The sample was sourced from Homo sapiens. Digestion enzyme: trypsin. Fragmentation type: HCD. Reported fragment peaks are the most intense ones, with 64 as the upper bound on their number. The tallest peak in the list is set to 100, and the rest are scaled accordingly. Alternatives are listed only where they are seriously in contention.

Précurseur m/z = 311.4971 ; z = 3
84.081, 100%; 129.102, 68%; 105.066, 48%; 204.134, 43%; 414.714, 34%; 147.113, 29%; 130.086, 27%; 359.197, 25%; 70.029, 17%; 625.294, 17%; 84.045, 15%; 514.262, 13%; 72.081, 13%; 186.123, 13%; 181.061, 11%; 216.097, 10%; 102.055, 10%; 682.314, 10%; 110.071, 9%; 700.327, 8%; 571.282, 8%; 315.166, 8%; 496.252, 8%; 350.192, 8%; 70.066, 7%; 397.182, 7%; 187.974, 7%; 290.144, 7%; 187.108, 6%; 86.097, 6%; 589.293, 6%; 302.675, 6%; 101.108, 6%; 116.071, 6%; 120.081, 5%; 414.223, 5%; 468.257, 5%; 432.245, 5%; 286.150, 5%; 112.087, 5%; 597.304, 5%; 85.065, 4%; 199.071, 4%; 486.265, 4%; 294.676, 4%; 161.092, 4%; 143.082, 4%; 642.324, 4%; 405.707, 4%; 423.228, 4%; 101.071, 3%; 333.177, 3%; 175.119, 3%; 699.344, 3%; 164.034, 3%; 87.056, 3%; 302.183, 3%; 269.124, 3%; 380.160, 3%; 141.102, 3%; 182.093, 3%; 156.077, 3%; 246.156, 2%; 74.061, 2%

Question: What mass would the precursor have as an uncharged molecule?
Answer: The value is 931.469 Da, the product of (m/z − 1.00728) and 3.

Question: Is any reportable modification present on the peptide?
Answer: No.

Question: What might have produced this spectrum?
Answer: SQERVEGK (99%)

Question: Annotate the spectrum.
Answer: 72.081 [imm. V], 74.061 [y1^2], 84.045 [imm. E-18], 84.081 [imm. K-17], 101.071 [imm. Q], 101.108 [imm. K], 102.055 [imm. E], 112.087 [imm. R-17], 129.102 [y1-18], 130.086 [y1-17], 147.113 [y1], 186.123 [y2-18], 187.108 [y2-17], 199.071 [b2-17], 204.134 [y2], 216.097 [b2], 294.676 [y5^2], 315.166 [y3-18], 333.177 [y3], 350.192 [y6-18^2], 359.197 [y6^2], 414.223 [y7-18^2], 414.714 [y7-17^2], 423.228 [y7^2], 432.245 [y4], 514.262 [internal ERVE]

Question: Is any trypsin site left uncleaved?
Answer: 1, namely after R4.

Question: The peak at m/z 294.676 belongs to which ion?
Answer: At m/z 294.676 the ion is y5^2, which denotes the last 5 residues (RVEGK), charge 2+.